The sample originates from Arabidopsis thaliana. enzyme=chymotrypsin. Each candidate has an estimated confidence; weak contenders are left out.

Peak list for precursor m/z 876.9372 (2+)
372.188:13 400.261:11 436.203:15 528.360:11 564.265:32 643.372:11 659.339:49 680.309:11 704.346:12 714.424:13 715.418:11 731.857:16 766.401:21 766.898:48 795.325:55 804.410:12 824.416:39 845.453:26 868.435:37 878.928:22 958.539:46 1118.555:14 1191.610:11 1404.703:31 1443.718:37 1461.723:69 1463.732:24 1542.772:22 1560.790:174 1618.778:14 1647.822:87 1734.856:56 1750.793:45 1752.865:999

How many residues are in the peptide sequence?
The peptide is 18 residues long.

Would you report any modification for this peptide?
Yes: carbamidomethylation on C10.

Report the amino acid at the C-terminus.
Residue: serine (S).

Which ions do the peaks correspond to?
400.261 [b4] | 436.203 [y5] | 528.360 [b5] | 564.265 [y7] | 643.372 [b6] | 659.339 [b13(2+)] | 714.424 [b7] | 795.325 [y9] | 824.416 [b17(2+)] | 845.453 [b8] | 868.435 [prec-NH3(2+)] | 958.539 [b9] | 1118.555 [b10] | 1404.703 [b14] | 1443.718 [b15-H2O] | 1461.723 [b15] | 1542.772 [b16-H2O] | 1560.790 [b16] | 1647.822 [b17] | 1752.865 [prec]

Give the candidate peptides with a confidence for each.
GTKIKDAMIC(+57.02)AGASGVSS
Probability: 0.99
Next best: none close

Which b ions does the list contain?
b4, b5, b6, b7, b8, b9, b10, b13, b14, b15, b16 and b17.

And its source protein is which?
Chymotrypsinogen A (P00766, Bos taurus), residues 173 to 190.

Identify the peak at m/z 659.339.
m/z 659.339 represents b13(2+), namely the first 13 residues (GTKIKDAMICAGA), charge 2+.